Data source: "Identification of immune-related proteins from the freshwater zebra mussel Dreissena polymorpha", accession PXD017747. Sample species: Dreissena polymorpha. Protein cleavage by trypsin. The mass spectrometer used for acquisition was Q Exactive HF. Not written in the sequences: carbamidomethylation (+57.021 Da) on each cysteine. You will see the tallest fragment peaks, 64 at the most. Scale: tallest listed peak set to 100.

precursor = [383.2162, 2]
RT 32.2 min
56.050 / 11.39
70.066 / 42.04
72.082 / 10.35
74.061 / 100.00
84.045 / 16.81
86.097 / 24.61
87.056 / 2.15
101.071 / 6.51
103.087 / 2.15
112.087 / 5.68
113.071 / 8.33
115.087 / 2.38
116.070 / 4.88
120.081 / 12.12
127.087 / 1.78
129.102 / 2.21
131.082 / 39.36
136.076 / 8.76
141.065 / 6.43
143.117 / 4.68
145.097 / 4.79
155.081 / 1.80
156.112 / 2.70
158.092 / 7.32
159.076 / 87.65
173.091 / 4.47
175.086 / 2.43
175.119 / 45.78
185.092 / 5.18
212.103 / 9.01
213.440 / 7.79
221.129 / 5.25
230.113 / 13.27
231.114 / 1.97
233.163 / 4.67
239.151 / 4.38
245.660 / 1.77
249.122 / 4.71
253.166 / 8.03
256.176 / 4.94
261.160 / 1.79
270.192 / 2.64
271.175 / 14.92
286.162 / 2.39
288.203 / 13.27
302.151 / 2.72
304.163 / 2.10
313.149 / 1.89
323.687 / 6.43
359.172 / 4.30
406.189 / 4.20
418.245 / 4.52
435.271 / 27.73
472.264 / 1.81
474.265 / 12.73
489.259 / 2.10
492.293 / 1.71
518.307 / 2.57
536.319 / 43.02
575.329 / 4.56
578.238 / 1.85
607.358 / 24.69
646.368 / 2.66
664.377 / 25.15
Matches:
1) TGATFIR (0.99)
Modifications: none
Chemical formula: C34H56N10O10
Theoretical neutral mass: 764.4181 Da
Intensity explained: 73%
Bonds covered: 6 of 6
Protein match: Uncharacterized protein (DPMN_096613, A0A9D4LA69)
Position in protein: 43-49
Annotated peaks:
74.061	a1
86.097	L/I immonium
112.087	R-NH3 immonium
120.081	F immonium
131.082	a2
141.065	b2-H2O
145.097	int. AT-CO
155.081	int. AT-H2O
158.092	y1-NH3
159.076	b2
173.091	int. AT
175.119	y1
212.103	b3-H2O
221.129	int. TF-CO
230.113	b3
231.114	int. TF-H2O
233.163	int. FI-CO
249.122	int. TF
261.160	int. FI
270.192	y2-H2O
271.175	y2-NH3
288.203	y2
313.149	b4-H2O
323.687	y6-H2O 2+
418.245	y3-NH3
435.271	y3
518.307	y4-H2O
536.319	y4
607.358	y5
646.368	y6-H2O
664.377	y6